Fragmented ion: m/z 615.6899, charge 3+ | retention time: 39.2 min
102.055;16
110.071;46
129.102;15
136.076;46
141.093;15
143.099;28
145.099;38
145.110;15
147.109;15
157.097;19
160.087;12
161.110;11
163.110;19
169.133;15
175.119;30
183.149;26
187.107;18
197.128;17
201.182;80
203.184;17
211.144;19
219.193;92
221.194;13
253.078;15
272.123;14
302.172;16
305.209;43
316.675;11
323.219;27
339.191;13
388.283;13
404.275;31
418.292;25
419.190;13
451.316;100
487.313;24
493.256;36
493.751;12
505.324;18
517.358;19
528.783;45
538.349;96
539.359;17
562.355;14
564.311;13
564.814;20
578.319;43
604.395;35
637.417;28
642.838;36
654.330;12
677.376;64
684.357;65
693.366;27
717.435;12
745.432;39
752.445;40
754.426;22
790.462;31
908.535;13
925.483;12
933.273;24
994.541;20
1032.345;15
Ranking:
1. K[+304.2054]EDIFGVDVSK[+304.2054], probability 98%
Modifications: an iTRAQ 8-plex tag on K1 and an iTRAQ 8-plex tag on K11 | Chemical formula: C69[13C]14H137N19[15N]2O25 | Intensity explained: 28% | Protein match: Uncharacterized protein (C7M84_015402, A0A3R7MP64) | Order taken from the database: K1-E2
Labelled peaks: 451.32 = y1, 538.35 = y2, 677.38 = b3, 305.21 = whole tag, 752.45 = y4, 790.46 = b4, 637.42 = y3, 994.54 = b6, 102.06 = Imm-E, 562.36 = b2, 272.12 = int GVD, 419.19 = int FGVD, 339.19 = b3²⁺, 908.54 = y6

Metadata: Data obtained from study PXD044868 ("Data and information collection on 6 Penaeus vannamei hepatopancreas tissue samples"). Organism of origin: Penaeus vannamei. Sample conditions: material: hepatopancreas; treatment: white spot syndrome virus infection; time: 12 h post infection. The digesting enzyme was trypsin. Measured on Q Exactive HF.